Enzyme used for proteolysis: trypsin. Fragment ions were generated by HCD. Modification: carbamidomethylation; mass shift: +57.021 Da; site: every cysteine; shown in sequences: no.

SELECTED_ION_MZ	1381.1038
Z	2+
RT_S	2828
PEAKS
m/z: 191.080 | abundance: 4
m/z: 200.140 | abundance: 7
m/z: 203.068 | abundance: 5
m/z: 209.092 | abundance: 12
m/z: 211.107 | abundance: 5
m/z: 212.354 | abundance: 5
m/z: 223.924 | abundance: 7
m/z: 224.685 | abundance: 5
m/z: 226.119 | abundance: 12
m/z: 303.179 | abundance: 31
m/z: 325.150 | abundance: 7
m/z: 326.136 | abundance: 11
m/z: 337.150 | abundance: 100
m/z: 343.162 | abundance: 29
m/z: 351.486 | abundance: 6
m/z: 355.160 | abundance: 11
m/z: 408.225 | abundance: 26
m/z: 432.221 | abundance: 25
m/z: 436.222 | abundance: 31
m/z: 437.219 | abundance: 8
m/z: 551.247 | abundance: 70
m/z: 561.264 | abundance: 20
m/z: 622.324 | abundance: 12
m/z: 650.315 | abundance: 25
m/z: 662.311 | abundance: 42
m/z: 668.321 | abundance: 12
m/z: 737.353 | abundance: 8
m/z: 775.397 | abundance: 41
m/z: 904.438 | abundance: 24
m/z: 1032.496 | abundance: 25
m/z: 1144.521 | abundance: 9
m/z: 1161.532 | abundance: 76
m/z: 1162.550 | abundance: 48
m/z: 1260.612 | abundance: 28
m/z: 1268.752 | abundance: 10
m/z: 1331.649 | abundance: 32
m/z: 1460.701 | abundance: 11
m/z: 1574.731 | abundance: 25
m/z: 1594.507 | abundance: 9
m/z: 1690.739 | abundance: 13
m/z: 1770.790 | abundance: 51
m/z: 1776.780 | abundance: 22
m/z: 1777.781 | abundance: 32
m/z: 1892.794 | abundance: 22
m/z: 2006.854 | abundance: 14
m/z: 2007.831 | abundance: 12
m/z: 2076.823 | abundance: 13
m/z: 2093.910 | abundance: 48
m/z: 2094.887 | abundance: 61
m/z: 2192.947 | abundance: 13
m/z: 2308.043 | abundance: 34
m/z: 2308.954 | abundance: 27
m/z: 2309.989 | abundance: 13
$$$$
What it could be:
1) EPQVDVSDDSDNEAVEQELTEEQR 0.99
PTMs: none
Chemical formula: C110H173N31O52
Calculated monoisotopic mass: 2760.1846 Da
Share of listed intensity explained: 64%
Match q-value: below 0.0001
Residues whose order the peaks leave open: E1-Q3, V4-D5, S10-D11, Q23-R24
Fragment matches:
- 303.179: y2
- 432.221: y3
- 561.264: y4
- 662.311: y5
- 775.397: y6
- 904.438: y7
- 1032.496: y8
- 1161.532: y9
- 1260.612: y10
- 1331.649: y11
- 1460.701: y12
- 1574.731: y13
- 1776.780: y15
- 2006.854: y17
- 2192.947: y19
- 355.160: b3
- 668.321: b6
- 1144.521: y9-NH3
- 2076.823: y18-NH3
- 209.092: b2-H2O
- 337.150: b3-H2O
- 436.222: b4-H2O
- 551.247: b5-H2O
- 650.315: b6-H2O
- 737.353: b7-H2O
- 203.068: int(SD)
- 226.119: int(PQ)
- 343.162: int(QVD)
- 1777.781: y15 isotope